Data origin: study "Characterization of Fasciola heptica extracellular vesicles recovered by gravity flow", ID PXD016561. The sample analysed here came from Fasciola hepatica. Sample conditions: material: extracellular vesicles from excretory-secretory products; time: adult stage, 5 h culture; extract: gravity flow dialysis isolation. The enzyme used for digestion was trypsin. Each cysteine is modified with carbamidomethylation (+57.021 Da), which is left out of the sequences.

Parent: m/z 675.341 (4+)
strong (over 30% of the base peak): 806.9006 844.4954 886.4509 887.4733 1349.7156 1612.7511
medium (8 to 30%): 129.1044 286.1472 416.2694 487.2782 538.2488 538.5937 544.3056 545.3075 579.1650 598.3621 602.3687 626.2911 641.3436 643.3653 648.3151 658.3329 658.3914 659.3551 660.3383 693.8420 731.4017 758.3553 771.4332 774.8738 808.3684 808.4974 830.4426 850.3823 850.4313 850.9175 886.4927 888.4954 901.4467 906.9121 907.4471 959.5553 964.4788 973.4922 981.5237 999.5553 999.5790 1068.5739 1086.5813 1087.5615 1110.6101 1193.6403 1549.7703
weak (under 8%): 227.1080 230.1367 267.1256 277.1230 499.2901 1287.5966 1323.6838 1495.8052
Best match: KGSTLGNIDLSPEEM(+15.99)EHLESVLQR, probability 99%
Modified residues: oxidation on M15
Chemical formula: C113H188N32O42S
Theoretical neutral mass: 2697.3280 Da
Intensity explained: 46%
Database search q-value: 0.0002
Neutral mass: 2697.335 Da
Order taken from the database: K1-L5, N7-I8, E14-M15, E16-H17, S20-V21, L22-R24
Assignments: [(286.1472, "y2-NH3"), (416.2694, "y3"), (487.2782, "b5"), (538.2488, "y13^3"), (544.3056, "b6"), (602.3687, "y5"), (648.3151, "b13-NH3^2"), (693.8420, "y11^2"), (731.4017, "y6"), (758.3553, "y12^2"), (771.4332, "b8"), (806.9006, "y13^2"), (844.4954, "y7"), (850.3823, "b16-H2O^2"), (886.4509, "b9"), (981.5237, "b10-H2O"), (999.5553, "b10"), (1068.5739, "b11-H2O"), (1086.5813, "b11"), (1110.6101, "y9"), (1612.7511, "y13")]